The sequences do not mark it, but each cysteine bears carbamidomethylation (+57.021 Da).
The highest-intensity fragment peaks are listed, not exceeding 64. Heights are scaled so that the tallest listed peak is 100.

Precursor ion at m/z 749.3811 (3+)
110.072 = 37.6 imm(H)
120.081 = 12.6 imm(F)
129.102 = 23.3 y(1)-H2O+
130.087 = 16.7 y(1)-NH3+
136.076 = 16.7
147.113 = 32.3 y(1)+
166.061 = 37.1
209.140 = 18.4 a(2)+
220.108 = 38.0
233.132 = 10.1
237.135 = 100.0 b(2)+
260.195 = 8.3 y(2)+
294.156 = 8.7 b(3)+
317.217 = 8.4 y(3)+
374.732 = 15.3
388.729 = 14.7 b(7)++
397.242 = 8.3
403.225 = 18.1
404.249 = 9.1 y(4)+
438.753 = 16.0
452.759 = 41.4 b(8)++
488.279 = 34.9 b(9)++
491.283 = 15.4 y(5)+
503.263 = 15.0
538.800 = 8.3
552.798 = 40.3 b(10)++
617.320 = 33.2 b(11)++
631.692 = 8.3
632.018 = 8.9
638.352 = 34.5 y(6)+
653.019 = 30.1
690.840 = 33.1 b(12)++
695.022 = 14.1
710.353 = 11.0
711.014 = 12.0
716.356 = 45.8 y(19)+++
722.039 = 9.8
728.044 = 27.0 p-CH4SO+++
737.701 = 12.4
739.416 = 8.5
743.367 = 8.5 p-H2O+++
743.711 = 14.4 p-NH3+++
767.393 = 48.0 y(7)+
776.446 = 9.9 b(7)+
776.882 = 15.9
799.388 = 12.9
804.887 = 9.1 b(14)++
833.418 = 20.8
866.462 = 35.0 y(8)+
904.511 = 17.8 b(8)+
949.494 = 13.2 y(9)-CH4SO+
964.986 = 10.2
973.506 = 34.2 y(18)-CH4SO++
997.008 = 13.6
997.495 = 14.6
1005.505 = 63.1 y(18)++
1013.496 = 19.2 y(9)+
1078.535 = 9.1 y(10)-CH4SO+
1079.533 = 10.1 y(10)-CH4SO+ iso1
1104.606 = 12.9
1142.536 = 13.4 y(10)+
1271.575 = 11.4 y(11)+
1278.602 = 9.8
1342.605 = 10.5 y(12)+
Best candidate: VHGLRNVQAEEM[+15.9949]VEFSSGLK (confidence 99%)
Mass error: +2.4 ppm
Bonds covered: 16 of 19
Protein: ATP synthase F(1) complex subunit alpha, mitochondrial (ATP5F1A, P25705)
Organism: Homo sapiens
Neutral mass: 2245.121 Da

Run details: Derived from Homo sapiens. Recorded for this sample: method: Q Exactive, LC-MS/MS. The proteins were cleaved with trypsin. Peptide fragmentation: HCD.